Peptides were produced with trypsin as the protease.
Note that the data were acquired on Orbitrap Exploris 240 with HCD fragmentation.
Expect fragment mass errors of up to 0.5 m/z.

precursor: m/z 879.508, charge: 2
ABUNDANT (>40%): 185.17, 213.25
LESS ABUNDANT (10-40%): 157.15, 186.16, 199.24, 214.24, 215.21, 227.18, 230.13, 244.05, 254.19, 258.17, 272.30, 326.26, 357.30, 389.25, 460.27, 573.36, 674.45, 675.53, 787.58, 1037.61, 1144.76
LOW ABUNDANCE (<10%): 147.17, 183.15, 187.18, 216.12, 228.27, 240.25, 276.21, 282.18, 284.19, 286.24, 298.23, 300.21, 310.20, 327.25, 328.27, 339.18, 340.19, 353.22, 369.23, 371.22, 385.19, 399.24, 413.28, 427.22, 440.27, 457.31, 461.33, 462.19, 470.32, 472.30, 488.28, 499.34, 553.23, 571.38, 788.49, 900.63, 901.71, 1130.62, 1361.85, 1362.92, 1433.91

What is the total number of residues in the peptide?
16 residues in total.

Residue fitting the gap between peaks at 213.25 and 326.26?
The separation is 113.01, consistent with leucine or isoleucine (L/I) at residue mass 113.08.

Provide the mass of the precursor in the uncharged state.
In daltons, 1757.001, from (m/z − 1.00728) × 2.

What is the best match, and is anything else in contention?
VLLASMNELLTLALEK [0.99]

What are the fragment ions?
* 147.17 = y1+
* 276.21 = y2+
* 389.25 = y3+
* 460.27 = y4+
* 573.36 = y5+
* 674.45 = y6+
* 787.58 = y7+
* 900.63 = y8+
* 1361.85 = y12+
* 213.25 = b2+
* 326.26 = b3+
* 258.17 = y2-H2O+
* 371.22 = y3-H2O+
* 185.17 = a2+
* 298.23 = a3+
* 369.23 = a4+
* 461.33 = y4+ iso1
* 1362.92 = y12+ iso1

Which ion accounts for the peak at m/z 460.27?
m/z 460.27 is identified as y4+, representing the last 4 residues (ALEK), charge 1+.

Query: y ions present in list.
y1, y2, y3, y4, y5, y6, y7, y8 and y12.

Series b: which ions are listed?
b2 and b3.

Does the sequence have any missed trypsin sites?
No site was missed.